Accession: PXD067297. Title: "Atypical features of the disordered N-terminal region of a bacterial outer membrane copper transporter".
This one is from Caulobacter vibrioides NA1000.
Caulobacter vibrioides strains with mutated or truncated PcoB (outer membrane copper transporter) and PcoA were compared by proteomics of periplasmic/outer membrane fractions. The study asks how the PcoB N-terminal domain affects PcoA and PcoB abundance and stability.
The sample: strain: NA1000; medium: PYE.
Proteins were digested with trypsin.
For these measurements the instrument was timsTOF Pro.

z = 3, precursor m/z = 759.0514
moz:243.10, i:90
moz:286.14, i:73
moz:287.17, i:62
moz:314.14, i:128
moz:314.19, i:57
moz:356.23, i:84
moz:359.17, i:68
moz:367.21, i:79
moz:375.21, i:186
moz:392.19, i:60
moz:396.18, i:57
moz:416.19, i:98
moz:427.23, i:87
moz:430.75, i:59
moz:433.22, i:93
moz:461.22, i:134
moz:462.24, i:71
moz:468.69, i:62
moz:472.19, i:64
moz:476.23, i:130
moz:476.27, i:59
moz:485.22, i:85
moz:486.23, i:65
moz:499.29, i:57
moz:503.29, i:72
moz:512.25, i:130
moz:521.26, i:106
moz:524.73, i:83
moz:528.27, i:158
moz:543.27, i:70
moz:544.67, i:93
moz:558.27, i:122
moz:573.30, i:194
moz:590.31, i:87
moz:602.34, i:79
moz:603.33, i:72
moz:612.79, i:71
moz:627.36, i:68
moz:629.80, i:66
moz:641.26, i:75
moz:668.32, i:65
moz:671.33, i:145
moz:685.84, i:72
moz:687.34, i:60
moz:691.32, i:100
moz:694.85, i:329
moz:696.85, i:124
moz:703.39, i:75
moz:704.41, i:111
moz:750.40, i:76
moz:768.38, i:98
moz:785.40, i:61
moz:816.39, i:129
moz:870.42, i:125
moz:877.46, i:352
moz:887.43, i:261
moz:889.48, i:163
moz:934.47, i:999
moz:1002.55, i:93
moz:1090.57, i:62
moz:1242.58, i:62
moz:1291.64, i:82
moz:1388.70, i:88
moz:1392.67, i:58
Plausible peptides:
1. GANAFLNGAAPGGSGVGGAFNLMPK	probable, 90%
PTMs: none
Chemical formula: C100H155N29O30S
Calculated monoisotopic mass: 2274.1215 Da
Intensity explained: 44%
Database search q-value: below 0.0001
Protein: TonB-dependent receptor (CCNA_03023, A0A0H3CAJ6)
Measured neutral mass: 2274.132 Da
Interpreted peaks: 314.14 [b4+], 375.21 [y3+], 433.22 [a5+], 461.22 [b5+], 602.34 [y5+], 685.84 [y15-H2O++], 694.85 [y15++], 785.40 [y18-H2O++], 816.39 [b9+], 870.42 [b10-NH3+], 877.46 [y8+], 887.43 [b10+], 934.47 [y9+], 1090.57 [y11+], 1242.58 [b15+], 1291.64 [y14+], 1388.70 [y15+]